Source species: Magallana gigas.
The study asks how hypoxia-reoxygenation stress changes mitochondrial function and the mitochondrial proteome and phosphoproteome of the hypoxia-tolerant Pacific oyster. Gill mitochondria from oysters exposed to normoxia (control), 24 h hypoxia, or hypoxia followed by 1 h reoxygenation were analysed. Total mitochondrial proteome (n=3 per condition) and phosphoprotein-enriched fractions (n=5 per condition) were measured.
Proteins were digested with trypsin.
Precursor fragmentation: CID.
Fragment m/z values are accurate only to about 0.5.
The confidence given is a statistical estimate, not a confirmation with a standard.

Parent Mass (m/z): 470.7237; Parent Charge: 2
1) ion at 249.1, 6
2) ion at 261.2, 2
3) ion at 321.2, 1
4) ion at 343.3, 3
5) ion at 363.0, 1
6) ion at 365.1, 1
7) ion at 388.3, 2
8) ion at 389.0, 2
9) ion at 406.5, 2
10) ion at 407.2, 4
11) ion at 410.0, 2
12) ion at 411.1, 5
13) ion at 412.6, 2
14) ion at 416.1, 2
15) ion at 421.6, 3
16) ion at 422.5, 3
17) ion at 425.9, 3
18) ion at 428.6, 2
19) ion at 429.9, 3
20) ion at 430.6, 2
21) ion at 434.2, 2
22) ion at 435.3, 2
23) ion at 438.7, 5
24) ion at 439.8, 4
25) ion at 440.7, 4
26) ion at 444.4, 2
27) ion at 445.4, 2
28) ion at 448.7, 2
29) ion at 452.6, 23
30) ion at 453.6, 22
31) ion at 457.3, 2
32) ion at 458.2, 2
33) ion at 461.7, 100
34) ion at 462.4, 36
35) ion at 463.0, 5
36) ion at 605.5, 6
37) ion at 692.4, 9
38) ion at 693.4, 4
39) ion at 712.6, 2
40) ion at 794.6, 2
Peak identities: y(6) = 605.5 | y(7) +S = 692.4 | b(2) +M[+15.9949]T = 249.1 | y(4)-NH3 = 444.4 | precursor-H2O++ = 461.7 | y(7) M+1 = 693.4
Suggested sequence: M[+15.9949]TSGSSVQK (confidence 0.80)
Precursor neutral mass: 939.433 Da